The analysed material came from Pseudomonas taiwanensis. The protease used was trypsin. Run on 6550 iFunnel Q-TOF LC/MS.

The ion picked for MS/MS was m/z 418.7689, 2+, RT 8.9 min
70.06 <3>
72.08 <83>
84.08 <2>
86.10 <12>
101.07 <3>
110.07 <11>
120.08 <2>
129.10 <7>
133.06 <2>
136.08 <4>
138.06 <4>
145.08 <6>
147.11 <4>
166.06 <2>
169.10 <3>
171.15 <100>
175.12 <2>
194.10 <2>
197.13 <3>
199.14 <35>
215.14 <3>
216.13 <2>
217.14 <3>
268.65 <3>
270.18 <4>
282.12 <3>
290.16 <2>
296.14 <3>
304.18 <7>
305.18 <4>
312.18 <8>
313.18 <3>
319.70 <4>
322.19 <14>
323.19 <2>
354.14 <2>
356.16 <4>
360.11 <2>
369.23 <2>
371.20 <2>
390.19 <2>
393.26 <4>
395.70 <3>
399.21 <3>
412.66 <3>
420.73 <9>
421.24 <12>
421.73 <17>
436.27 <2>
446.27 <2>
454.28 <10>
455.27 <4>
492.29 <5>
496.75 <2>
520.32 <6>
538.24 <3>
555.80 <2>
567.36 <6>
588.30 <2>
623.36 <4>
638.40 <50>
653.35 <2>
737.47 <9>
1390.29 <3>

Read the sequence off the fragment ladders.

The precursor at m/z 418.7689, charge 2+, has a neutral mass of 835.523 Da.

Here is the y series, read from the C-terminus and starting from water plus a proton (19.018):
y1 147.11: +128.09 = K
y ion 454.28: +307.17 = a gap (residues unknown)
y ion 567.36: +113.08 = L/I
y ion 638.40: +71.04 = A
y ion 737.47: +99.07 = V
The whole peptide (MH+) lies 99.06 above the last y ion, matching V

Series: b; read from: N-terminus; start: a proton (1.007):
b2 199.14: +198.13 = a mass that would fit V + V
b3 270.18: +71.04 = A
b5 520.32: +250.14 = tentatively H + L/I, order unknown
The last b ion falls 298.20 short of MH+ minus water, which corresponds to a gap (residues unknown)

b 520.32 plus y 454.28 differs from the neutral mass plus two protons by 137.06 = H
b 520.32 plus y 147.11 differs from the neutral mass plus two protons by 170.11 = tentatively A + V, or G + L/I, order unknown

Partial sequence: VVALH<gap 170.11>K. Mass does not tell L from I, so L stands for either.

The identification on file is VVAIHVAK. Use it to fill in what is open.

170.11 = VA (calculated 170.106)
Calculated mass 835.528 Da; observed 835.523 Da.

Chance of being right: 99%
Identified fragments: {"immonium V": 72.08, "immonium K-17": 84.08, "immonium L/I": 86.10, "immonium H": 110.07, "y1-18": 129.10, "y1": 147.11, "a2": 171.15, "b2": 199.14, "b3": 270.18, "y6^2+": 319.70, "y7^2+": 369.23, "y4-18": 436.27, "y4": 454.28, "b5": 520.32, "y5": 567.36, "y6": 638.40, "y7": 737.47}